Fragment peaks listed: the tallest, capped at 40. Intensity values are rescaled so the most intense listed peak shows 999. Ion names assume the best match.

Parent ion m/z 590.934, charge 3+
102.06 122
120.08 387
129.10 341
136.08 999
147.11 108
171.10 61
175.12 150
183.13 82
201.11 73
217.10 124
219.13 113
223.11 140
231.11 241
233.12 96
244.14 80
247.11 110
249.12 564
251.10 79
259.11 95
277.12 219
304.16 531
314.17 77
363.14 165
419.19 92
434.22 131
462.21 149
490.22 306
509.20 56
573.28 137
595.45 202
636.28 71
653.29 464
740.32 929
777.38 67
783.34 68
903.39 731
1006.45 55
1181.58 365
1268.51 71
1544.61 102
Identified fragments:
* 102.06 = immonium E
* 120.08 = immonium F
* 777.38 = y(6)
* 1006.45 = y(8)
* 1268.51 = y(10)
* 1544.61 = y(12)
Top candidate: ILFEM(+15.99)DNDDEETRK - 0.90
Chemical formula: C73H115N19O30S | Matched intensity: 9% | Bonds covered: 4 of 13 | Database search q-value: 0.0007 | Residues the ladder does not order: F3-E4, M5-D6, N7-D8, D9-K14

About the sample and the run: Enzymatic digestion was performed using trypsin.